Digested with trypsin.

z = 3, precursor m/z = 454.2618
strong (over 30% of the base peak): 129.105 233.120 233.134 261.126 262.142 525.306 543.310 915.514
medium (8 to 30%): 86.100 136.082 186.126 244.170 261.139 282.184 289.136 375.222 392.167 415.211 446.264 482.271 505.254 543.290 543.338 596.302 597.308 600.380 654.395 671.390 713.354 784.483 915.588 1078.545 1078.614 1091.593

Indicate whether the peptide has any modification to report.
No modifications to list.

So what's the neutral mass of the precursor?
Using (m/z − 1.00728) × 3, the mass is 1359.764 Da.

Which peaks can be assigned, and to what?
262.142,y2 +DK
375.222,y3 +L
446.264,y4 +A
543.310,y5 +P
784.483,y7 +LK
1078.614,y9 +YM
186.126,b2 +GK
915.514,b8
525.306,y5-18
654.395,y6-17
282.184,internal PAL
392.167,internal PYM
505.254,internal PYML

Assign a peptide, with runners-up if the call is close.
GKPYMLKPALDK (very high)

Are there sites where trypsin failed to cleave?
No, none.

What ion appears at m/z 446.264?
m/z 446.264 is identified as y4, representing the last 4 residues (ALDK), charge 1+.

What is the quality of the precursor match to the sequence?
theoretical_mz=454.2601; error=+3.8 ppm.

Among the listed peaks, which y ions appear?
y2, y3, y4, y5, y7 and y9.